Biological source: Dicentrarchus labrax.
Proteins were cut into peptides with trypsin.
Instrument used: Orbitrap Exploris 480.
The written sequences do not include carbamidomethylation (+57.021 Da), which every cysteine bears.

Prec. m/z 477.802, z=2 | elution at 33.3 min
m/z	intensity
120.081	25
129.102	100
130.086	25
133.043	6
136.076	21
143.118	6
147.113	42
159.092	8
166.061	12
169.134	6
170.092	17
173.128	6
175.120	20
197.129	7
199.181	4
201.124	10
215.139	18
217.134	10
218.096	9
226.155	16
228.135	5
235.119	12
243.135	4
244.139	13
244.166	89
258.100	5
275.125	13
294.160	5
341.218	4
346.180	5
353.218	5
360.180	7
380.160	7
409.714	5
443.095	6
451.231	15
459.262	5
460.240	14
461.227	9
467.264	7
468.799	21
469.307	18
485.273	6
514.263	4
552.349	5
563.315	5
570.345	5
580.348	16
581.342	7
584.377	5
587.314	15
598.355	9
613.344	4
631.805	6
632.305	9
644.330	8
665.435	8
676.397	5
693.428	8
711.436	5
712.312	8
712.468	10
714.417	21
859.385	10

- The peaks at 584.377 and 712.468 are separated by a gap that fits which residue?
  The two peaks differ by 128.091; this matches lysine (K), residue mass 128.095.

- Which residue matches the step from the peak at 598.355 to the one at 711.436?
  Taking the difference yields 113.081, in agreement with leucine or isoleucine (L/I), residue mass 113.084.

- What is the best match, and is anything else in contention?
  {"ELKNLIPK": "near certain, 99%"}

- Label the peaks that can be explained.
  129.10  y1-H2O
130.09  y1-NH3
147.11  y1
215.14  a2
226.16  y2-H2O
243.14  b2
244.17  y2
341.22  internal NLI
353.22  b3-H2O
467.26  b4-H2O
468.80  precursor-H2O++
485.27  b4
580.35  b5-H2O
584.38  y5
598.36  b5
693.43  b6-H2O
711.44  b6
712.47  y6

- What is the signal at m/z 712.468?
  m/z 712.468 is identified as y6, representing the last 6 residues (KNLIPK), charge 1+.

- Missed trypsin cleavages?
  missed=1; after K3.

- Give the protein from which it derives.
  Integrin beta (ITGB1, A0A8C4DF75), residues 372 to 379 (other genes whose proteins hold it: 1).

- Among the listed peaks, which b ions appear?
  b2, b4, b5 and b6.